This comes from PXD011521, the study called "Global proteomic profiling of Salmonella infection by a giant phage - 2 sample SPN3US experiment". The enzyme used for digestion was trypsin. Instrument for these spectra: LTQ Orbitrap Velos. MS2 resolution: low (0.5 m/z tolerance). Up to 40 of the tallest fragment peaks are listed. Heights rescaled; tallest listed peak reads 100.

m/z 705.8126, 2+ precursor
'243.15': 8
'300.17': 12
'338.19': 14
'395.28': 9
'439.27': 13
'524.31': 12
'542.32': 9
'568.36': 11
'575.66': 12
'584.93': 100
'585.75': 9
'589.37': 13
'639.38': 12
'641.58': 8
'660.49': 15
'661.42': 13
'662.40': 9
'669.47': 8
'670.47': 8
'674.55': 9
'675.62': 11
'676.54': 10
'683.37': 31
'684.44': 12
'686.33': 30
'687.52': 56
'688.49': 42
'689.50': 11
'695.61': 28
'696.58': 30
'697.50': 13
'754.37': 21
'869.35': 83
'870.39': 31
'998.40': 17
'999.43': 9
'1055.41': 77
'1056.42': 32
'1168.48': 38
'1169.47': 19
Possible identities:
- EILGEDADQ(+0.98)YEK - 98%
PTMs: deamidation on Q9
Chemical formula: C60H91N13O26
Theoretical neutral mass: 1409.6198 Da
Mass error: -6.5 ppm
Explained intensity: 63%
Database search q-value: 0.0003
Residues the ladder does not order: Y10-K12
Assignments:
243.15 → b2
338.19 → b3-H2O
395.28 → b4-H2O
439.27 → y3
524.31 → b5-H2O
542.32 → b5
568.36 → y4
584.93 → y10++
639.38 → b6-H2O
641.58 → y11++
683.37 → y5
684.44 → y5 13C
754.37 → y6
869.35 → y7
870.39 → y7 13C
998.40 → y8
999.43 → y8 13C
1055.41 → y9
1056.42 → y9 13C
1168.48 → y10
1169.47 → y10 13C